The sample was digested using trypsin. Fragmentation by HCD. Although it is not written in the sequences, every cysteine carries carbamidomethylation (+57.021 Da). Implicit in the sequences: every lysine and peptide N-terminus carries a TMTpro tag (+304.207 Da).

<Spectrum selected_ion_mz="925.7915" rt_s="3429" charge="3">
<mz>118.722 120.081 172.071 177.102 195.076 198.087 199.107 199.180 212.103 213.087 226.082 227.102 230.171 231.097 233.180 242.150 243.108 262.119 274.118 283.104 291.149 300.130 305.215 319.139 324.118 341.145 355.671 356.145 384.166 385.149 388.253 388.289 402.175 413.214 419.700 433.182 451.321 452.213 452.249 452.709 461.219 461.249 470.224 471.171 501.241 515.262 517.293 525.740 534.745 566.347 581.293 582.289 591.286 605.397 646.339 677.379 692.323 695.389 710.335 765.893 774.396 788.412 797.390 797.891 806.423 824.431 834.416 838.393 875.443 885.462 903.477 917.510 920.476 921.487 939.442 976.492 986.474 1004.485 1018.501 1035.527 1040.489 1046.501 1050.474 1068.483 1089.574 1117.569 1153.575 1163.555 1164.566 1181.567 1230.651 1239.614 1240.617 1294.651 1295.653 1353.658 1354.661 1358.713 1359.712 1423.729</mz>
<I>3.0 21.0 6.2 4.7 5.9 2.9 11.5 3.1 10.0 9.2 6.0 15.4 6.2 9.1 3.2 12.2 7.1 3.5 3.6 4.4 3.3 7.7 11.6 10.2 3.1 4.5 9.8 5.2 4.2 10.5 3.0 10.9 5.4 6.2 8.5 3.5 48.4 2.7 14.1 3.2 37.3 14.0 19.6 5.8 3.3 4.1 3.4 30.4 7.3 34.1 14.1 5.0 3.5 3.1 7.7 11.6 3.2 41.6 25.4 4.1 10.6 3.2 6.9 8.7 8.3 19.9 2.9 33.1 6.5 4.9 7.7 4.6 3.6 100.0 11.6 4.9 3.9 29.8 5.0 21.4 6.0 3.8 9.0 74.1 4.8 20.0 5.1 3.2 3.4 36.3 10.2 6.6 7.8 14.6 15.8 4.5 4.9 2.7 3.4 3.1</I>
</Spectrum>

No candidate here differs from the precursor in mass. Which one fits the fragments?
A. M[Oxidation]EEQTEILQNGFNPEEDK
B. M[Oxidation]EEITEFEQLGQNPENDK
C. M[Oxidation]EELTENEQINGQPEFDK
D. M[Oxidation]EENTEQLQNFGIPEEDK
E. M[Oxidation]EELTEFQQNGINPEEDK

Best fit: A

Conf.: 0.99
Fragment ions: 921.487 y5, 1068.483 b6, 451.321 y1, 695.389 y3, 1181.567 b7, 566.347 y2, 838.393 b4, 1004.485 b6-CH4SO, 710.335 b3, 1035.527 y6, 120.081 imm(F), 1117.569 b7-CH4SO, 824.431 y4, 1295.653 b8 isotope, 227.102 int PE, 1294.651 b8, 452.249 b1, 581.293 b2, 461.249 y5++, 242.150 int LQ, 939.442 b5, 677.379 y3-H2O, 305.215 intact tag, 199.107 int PE-CO, 774.396 b4-CH4SO, 319.139 int NGF, 1230.651 b8-CH4SO, 212.103 int NP, 213.087 int TE-H2O, 231.097 int TE, 1050.474 b6-H2O, 806.423 y4-H2O, 1240.617 y8 isotope, 646.339 b3-CH4SO, 300.130 int QNG, 903.477 y5-H2O, 243.108 int QN, 1239.614 y8, 875.443 b5-CH4SO, 172.071 int NG, 413.214 int LQNG, 1040.489 a6, 471.171 int PEED, 356.145 int PEE, 1153.575 a7, 1018.501 y6-NH3, 1354.661 y9 isotope, 341.145 int NPE, 1353.658 y9, 433.182 int NGFN, 262.119 int FN, 517.293 b2-CH4SO, 1359.712 b9-CH4SO isotope, 1164.566 b7-H2O isotope, 692.323 b3-H2O, 1163.555 b7-H2O, 1358.713 b9-CH4SO